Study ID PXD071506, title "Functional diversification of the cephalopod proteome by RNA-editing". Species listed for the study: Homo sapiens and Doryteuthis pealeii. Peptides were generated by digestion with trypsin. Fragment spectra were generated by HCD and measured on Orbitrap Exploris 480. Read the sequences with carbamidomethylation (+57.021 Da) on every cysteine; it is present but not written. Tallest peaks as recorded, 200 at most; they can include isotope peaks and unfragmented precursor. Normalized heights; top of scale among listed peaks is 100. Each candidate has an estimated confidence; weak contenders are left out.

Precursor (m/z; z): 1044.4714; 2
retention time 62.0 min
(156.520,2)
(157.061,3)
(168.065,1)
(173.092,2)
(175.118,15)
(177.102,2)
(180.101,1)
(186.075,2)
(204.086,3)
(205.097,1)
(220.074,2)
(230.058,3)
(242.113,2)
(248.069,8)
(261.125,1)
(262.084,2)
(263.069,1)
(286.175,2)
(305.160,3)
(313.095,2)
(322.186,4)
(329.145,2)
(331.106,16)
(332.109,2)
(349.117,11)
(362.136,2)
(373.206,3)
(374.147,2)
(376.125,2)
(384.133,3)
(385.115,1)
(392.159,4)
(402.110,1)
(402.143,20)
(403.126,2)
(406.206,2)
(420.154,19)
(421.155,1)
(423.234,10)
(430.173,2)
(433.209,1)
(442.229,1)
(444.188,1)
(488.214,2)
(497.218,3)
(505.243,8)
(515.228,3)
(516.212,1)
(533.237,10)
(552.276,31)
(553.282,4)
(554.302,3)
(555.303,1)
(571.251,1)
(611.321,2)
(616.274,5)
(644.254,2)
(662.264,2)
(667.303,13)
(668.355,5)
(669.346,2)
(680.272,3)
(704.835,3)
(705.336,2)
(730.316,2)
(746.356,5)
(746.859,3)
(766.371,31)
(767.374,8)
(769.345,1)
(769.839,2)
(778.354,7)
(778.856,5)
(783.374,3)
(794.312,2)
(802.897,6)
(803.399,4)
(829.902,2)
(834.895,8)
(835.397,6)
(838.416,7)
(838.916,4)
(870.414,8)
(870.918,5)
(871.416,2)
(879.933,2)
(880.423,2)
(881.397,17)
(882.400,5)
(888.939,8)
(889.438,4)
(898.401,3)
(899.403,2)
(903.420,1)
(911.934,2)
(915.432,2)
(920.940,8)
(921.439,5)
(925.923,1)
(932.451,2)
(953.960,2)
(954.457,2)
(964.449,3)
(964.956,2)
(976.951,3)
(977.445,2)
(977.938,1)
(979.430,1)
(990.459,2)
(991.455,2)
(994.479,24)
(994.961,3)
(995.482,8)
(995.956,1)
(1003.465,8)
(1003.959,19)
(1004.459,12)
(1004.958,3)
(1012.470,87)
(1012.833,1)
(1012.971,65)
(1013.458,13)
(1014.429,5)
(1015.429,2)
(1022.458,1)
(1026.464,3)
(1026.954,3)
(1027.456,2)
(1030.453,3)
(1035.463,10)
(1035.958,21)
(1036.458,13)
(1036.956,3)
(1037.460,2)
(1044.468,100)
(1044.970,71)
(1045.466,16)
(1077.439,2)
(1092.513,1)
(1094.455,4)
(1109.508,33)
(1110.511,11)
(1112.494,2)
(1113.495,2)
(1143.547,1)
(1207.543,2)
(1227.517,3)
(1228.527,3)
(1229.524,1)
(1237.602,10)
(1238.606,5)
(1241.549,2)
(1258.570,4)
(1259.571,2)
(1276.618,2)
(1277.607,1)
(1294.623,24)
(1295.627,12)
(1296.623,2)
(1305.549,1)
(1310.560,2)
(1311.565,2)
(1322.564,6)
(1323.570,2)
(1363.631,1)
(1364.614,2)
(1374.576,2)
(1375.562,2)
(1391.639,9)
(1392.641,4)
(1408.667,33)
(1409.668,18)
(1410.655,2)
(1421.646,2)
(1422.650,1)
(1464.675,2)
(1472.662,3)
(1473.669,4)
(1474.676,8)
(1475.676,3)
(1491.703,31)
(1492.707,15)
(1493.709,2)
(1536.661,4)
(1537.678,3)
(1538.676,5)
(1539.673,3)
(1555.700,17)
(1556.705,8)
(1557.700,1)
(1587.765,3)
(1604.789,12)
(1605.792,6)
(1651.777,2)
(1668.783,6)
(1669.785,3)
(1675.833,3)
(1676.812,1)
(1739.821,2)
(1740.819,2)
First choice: CSTALM[Oxidation]NGKDLDVDETFR (confident)
Modified residues: oxidation on M6 | Molecular formula: C85H138N24O33S2 | Theoretical neutral mass: 2086.9300 Da | Error: -0.8 ppm | Bond coverage: 17 of 17 | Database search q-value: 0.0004 | Source protein: Sodium/potassium-transporting ATPase subunit alpha (A4LAB2) | Observed mass: 2086.928 Da
Explained peaks: internal-TA 173.09, y1 175.12, a2 220.07, b2-H2O 230.06, b2 248.07, internal-LM[Oxidation] 261.13, internal-M[Oxidation]N 262.08, internal-TAL 286.18, y2-NH3 305.16, y2 322.19, b3-H2O 331.11, b3-H2O isotope 332.11, b3 349.12, internal-STAL 373.21, a4 392.16, b4-H2O 402.14, y3-NH3 406.21, b4 420.15, b4 isotope 421.16, y3 423.23, internal-TALM[Oxidation] 433.21, a5 505.24, b5-H2O 515.23, b5 533.24, y4 552.28, y4 isotope 553.28, b6-CH4SO 616.27, b6-H2O 662.26, y5 667.30, b6 680.27, y12++ 704.84, y12++ isotope 705.34, b7-CH4SO 730.32, y13-CH4SO++ 746.36, y13-CH4SO++ isotope 746.86, y6 766.37, y6 isotope 767.37, y13-H2O++ 769.35, y13-NH3++ 769.84, y13++ 778.35, y13++ isotope 778.86, b7 794.31, y14-CH4SO++ 802.90, y14-CH4SO++ isotope 803.40, y14++ 834.90, y14++ isotope 835.40, y15-CH4SO++ 838.42, y15-CH4SO++ isotope 838.92, y15++ 870.41, y15++ isotope 870.92, y15++ 2nd isotope 871.42, y7 881.40, y7 isotope 882.40, y16-CH4SO++ 888.94, y16-CH4SO++ isotope 889.44, y16-H2O++ 911.93, b9-CH4SO 915.43, y16++ 920.94, y16++ isotope 921.44, y17-CH4SO++ 932.45, y17++ 964.45, y17++ isotope 964.96, b9 979.43, y8 994.48, y8 isotope 995.48, prec-CH4SO++ 1012.47, prec-CH4SO++ isotope 1012.97, b10-CH4SO 1030.45, prec-H2O++ 1035.46, prec-NH3++ 1035.96, prec-NH3++ isotope 1036.46, prec-NH3++ 2nd isotope 1036.96, prec-NH3++ 3rd isotope 1037.46, prec++ 1044.47, prec++ isotope 1044.97, prec++ 2nd isotope 1045.47, b10-NH3 1077.44, b10 1094.46, y9 1109.51, y9 isotope 1110.51, b11-CH4SO 1143.55, b11 1207.54, y10 1237.60, y10 isotope 1238.61, b12-CH4SO 1258.57, b12-CH4SO isotope 1259.57, y11-H2O 1276.62, y11 1294.62, y11 isotope 1295.63, y11 2nd isotope 1296.62, b12-NH3 1305.55, b12 1322.56, b12 isotope 1323.57, y12-NH3 1391.64, y12-NH3 isotope 1392.64, y12 1408.67, y12 isotope 1409.67, b13 1421.65, b13 isotope 1422.65, b14-CH4SO 1472.66, b14-CH4SO isotope 1473.67, y13-CH4SO 1491.70, y13-CH4SO isotope 1492.71, y13-CH4SO 2nd isotope 1493.71, b14 1536.66, y13-NH3 1538.68, y13-NH3 isotope 1539.67, y13 1555.70, y13 isotope 1556.71, y13 2nd isotope 1557.70, y14-CH4SO 1604.79, y14-CH4SO isotope 1605.79, y14 1668.78, y14 isotope 1669.79, y15-CH4SO 1675.83, y15 1739.82, y15 isotope 1740.82